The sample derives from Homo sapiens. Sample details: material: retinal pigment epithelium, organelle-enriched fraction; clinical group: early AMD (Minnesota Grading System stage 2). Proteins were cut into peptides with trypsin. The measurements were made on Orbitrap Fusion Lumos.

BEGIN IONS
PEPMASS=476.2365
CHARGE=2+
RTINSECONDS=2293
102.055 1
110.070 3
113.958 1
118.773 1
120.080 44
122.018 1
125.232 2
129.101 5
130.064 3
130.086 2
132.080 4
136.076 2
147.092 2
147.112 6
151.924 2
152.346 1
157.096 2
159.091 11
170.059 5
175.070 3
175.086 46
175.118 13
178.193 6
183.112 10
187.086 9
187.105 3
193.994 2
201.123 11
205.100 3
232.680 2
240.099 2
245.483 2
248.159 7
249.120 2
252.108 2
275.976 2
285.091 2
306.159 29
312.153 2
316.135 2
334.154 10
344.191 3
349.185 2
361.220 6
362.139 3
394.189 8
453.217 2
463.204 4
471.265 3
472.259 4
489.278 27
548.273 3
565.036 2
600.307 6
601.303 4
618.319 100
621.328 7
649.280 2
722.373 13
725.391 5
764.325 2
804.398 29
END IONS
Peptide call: FWEQSVR
Match confidence: 0.99
Modifications: none; Calculated monoisotopic mass: 950.4610 Da; Share of listed intensity explained: 58%; Bond coverage: 5 of 6; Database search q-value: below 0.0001; From protein: Lysosomal acid glucosylceramidase (GBA1, P04062); Protein positions: 386-392
Fragment matches:
618.319	y(5)
120.080	imm F
804.398	y(6)
306.159	a(2)
489.278	y(4)
175.118	y(1)
159.091	imm W
334.154	b(2)
394.189	y(6)-NH3²⁺
361.220	y(3)
600.307	y(5)-H2O
471.265	y(4)-H2O
187.105	internal-SV
344.191	y(3)-NH3
102.055	imm E